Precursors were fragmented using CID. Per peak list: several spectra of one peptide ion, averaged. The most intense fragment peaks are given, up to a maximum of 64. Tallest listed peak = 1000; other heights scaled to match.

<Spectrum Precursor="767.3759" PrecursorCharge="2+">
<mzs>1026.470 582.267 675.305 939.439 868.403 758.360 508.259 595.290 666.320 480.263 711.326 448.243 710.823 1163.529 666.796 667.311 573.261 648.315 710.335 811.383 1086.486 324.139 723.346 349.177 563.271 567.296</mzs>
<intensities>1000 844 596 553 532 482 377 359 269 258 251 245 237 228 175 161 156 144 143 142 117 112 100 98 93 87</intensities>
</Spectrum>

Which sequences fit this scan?
LAWHSAGTFDVSSR (confident, 99%)

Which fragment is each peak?
internal WH = 324.139 | y3 = 349.177 | y4 = 448.243 | a4 = 480.263 | b4 = 508.259 | y5 = 563.271 | a5 = 567.296 | y11-H2O 2+ = 573.261 | y11 2+ = 582.267 | b5 = 595.290 | b6-H2O = 648.315 | b6 = 666.320 | y12-NH3 2+ = 666.796 | y12 2+ = 675.305 | y6 = 710.335 | y13 2+ = 710.823 | y13 2+ isotope = 711.326 | b7 = 723.346 | parent-H2O 2+ = 758.360 | y7 = 811.383 | y8 = 868.403 | y9 = 939.439 | y10 = 1026.470 | b10 = 1086.486 | y11 = 1163.529

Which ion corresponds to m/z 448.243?
m/z 448.243 is due to y4, that is, the last 4 residues (VSSR), charge 1+.

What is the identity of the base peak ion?
m/z 1026.470 represents y10, namely the last 10 residues (SAGTFDVSSR), charge 1+.